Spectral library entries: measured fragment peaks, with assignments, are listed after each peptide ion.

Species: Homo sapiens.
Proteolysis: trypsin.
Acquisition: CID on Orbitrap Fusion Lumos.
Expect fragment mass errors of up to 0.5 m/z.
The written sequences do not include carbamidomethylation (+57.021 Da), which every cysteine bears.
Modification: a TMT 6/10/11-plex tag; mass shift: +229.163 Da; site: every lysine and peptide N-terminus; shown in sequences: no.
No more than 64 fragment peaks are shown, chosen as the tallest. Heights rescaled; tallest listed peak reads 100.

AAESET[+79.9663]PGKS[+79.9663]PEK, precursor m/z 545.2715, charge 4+
291.30/1; 301.84/10 y3^2; 336.32/3 y4-98^2; 343.56/1; 376.34/5 y1; 377.46/1 y1 13C; 385.23/2; 389.01/1;
391.91/1; 394.99/14 y7-98^3 or y6^3; 400.77/5 b6-98^2; 421.60/2; 422.63/4; 426.56/1; 427.61/65 y7^3; 428.38/3;
431.90/1; 435.32/2; 437.86/3; 440.44/2; 449.22/4 b7-98^2; 455.24/9 y8-98^3; 459.52/1; 460.93/12;
481.12/1; 484.20/1; 487.85/13 y8^3; 491.81/24; 493.51/7; 494.64/1; 496.28/100; 497.14/2;
501.07/6 b3; 505.41/2 y2; 509.03/1; 511.77/4; 512.76/2; 514.81/2; 526.16/3; 527.26/2;
531.09/1; 536.31/3; 563.80/1; 568.91/3; 588.33/2; 592.07/12 y7-98^2 or y6^2; 601.31/1; 602.29/8 y3;
633.29/1; 640.91/7 y7^2; 682.23/2 y8-98^2; 690.83/3; 705.34/6 b9^2; 717.22/5 b5; 739.84/12 b10-98^2; 750.85/1;
800.27/14 b6-98; 801.30/2 b6-98 13C; 898.24/3 b6; 1089.43/4
Confidence in the match: 0.98

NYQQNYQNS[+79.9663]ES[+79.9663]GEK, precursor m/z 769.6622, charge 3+
376.26/23 y1; 406.59/4; 472.19/5; 499.25/53; 505.25/7 y2; 512.23/6; 520.90/23; 562.39/14 y3;
570.35/10 y7^2; 576.46/9; 584.50/6; 585.45/7 y8-98^2; 631.34/5 y4-98; 633.14/6; 634.11/10 y8^2; 635.28/13 b3;
641.89/13 b8^2; 665.55/4; 666.73/13 y9-98^2; 667.78/5; 671.30/100; 672.08/10; 677.30/6; 687.01/7;
689.35/5; 692.81/16; 696.17/4; 698.45/50; 704.22/95; 705.25/6; 710.19/5; 711.26/10 y4-18;
715.63/15 y9^2; 716.61/7; 720.60/33; 722.34/7; 723.66/5 y10-98^2; 725.32/36 b9^2; 729.28/14 y4; 730.91/13;
742.79/5; 745.00/6; 750.07/5; 751.26/13; 757.88/24; 759.18/6; 760.39/12 y5-98; 763.27/10 b4;
815.55/6; 829.36/4; 852.66/5; 860.17/6; 877.32/16 b5; 908.32/6; 917.30/13 b13-98^2; 946.89/5;
957.63/5; 966.39/12 b13^2; 1025.24/6 y6; 1026.23/4 y6 13C; 1040.41/21 b6; 1041.40/8; 1168.66/23; 1282.37/6
Confidence in the match: 0.99